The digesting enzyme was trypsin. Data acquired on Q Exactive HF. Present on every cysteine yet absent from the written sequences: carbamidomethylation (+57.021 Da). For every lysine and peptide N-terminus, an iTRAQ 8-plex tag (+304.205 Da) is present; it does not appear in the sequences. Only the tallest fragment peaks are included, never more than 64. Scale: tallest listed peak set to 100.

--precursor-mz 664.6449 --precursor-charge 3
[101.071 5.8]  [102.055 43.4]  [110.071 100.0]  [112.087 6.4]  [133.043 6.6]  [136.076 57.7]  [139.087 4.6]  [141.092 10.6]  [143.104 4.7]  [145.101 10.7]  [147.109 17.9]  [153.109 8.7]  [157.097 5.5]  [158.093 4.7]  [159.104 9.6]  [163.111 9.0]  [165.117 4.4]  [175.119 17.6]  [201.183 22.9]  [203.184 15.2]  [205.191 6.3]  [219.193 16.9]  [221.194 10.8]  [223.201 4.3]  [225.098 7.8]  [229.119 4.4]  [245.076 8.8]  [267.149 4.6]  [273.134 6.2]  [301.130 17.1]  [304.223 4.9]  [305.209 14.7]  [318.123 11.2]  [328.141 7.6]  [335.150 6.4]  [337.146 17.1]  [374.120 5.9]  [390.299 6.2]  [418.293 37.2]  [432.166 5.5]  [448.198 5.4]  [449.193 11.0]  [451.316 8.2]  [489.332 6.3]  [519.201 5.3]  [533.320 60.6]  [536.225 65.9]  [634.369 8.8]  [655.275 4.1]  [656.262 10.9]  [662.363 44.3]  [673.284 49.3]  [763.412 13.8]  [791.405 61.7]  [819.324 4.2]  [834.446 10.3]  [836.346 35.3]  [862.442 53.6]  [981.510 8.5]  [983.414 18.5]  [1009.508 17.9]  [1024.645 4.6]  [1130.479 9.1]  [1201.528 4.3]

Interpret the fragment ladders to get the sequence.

A precursor at m/z 664.6449 with charge 3+ means a neutral mass of 1990.913 Da.

y ions in order from the C-terminus, measured from water plus a proton (19.018):
y1 175.119: +156.101 = R
y2 335.150: +160.031 = C(+57.02)
y3 449.193: +114.043 = N
y4 536.225: +87.032 = S
y5 673.284: +137.059 = H
y6 836.346: +163.062 = Y
y7 983.414: +147.068 = F
y8 1130.479: +147.065 = F
y9 1201.528: +71.049 = A
Intact peptide (MH+) less the final y ion: 790.39 = a gap that this step does not resolve

From the N-terminus, the b series, with one proton (1.007) as its origin:
b1 418.293: +417.286 = L/I with the terminal +304.21
b2 533.320: +115.027 = D
b3 662.363: +129.043 = E
b4 791.405: +129.042 = E
b5 862.442: +71.037 = A
b6 1009.508: +147.066 = F

The matched peptide is LDEEAFFYHSNCR, calculated mass 1990.915 Da. The masses do not tell L from I, so that choice is not read from the ladders.

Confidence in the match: 99%
Interpreted peaks: 110.071 -> imm. H; 536.225 -> y4; 791.405 -> b4; 533.320 -> b2; 136.076 -> imm. Y; 862.442 -> b5; 673.284 -> y5; 662.363 -> b3; 102.055 -> imm. E; 418.293 -> b1; 836.346 -> y6; 983.414 -> y7; 1009.508 -> b6; 175.119 -> y1; 337.146 -> y5^2+; 301.130 -> YH internal; 763.412 -> a4; 318.123 -> y2-NH3; 449.193 -> y3; 656.262 -> y5-NH3; 834.446 -> a5; 1130.479 -> y8; 634.369 -> a3; 245.076 -> DE internal; 225.098 -> y3^2+; 328.141 -> y5-H2O^2+; 133.043 -> imm. C(cam); 112.087 -> imm. R-NH3; 335.150 -> y2; 273.134 -> YH-CO internal; 390.299 -> a1; 374.120 -> DEE internal; 432.166 -> y3-NH3; 448.198 -> FYH internal; 519.201 -> y4-NH3; 158.093 -> y1-NH3; 1201.528 -> y9; 819.324 -> y6-NH3; 655.275 -> y5-H2O